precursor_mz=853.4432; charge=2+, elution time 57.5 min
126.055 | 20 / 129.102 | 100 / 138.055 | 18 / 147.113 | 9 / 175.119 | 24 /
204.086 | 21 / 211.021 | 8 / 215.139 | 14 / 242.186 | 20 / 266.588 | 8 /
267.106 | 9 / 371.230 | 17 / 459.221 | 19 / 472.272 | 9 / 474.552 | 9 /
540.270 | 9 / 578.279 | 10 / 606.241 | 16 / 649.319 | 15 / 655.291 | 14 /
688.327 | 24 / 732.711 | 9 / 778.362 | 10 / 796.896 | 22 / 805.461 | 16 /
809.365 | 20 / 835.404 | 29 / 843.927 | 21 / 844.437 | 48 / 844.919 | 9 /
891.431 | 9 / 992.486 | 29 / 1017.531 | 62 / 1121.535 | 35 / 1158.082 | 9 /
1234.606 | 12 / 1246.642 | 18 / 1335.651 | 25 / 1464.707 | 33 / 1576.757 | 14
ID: LKETLETLEATGSDAK [confident]
PTMs: none
Elemental formula: C72H124N18O29
Theoretical neutral mass: 1704.8782 Da
Matched intensity: 52%
Bonds covered: 11 of 15
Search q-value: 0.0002
Residues whose order the peaks leave open: T11-A15
Identified fragments:
126.055 | 20 "?" / 129.102 | 100 "y_1-H2O" / 138.055 | 18 "?" / 147.113 | 9 "y_1" / 175.119 | 24 "?" /
204.086 | 21 "?" / 211.021 | 8 "?" / 215.139 | 14 "?" / 242.186 | 20 "b_2" / 266.588 | 8 "?" /
267.106 | 9 "?" / 371.230 | 17 "b_3" / 459.221 | 19 "y_5-H2O" / 472.272 | 9 "b_4" / 474.552 | 9 "?" /
540.270 | 9 "?" / 578.279 | 10 "y_6" / 606.241 | 16 "?" / 649.319 | 15 "y_7" / 655.291 | 14 "?" /
688.327 | 24 "?" / 732.711 | 9 "?" / 778.362 | 10 "y_8" / 796.896 | 22 "y_15 2+" / 805.461 | 16 "?" /
809.365 | 20 "?" / 835.404 | 29 "?" / 843.927 | 21 "?" / 844.437 | 48 "p-H2O 2+" / 844.919 | 9 "p-NH3 2+" /
891.431 | 9 "y_9" / 992.486 | 29 "y_10" / 1017.531 | 62 "?" / 1121.535 | 35 "y_11" / 1158.082 | 9 "?" /
1234.606 | 12 "y_12" / 1246.642 | 18 "?" / 1335.651 | 25 "y_13" / 1464.707 | 33 "y_14" / 1576.757 | 14 "?"

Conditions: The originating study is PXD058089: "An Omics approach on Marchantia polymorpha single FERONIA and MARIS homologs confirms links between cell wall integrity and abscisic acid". The analysed material came from Marchantia polymorpha. Sample conditions: run type: fraction series; material: thallus with rhizoids; pooled conditions: Tak-1, Tak-2, Mpfer-1, Mpmri-1; extract: strong cation exchange fractionation; fraction: SCX fraction 7. Proteins were subjected to digestion with trypsin. MS2 spectra: HCD, acquired on Q Exactive Plus.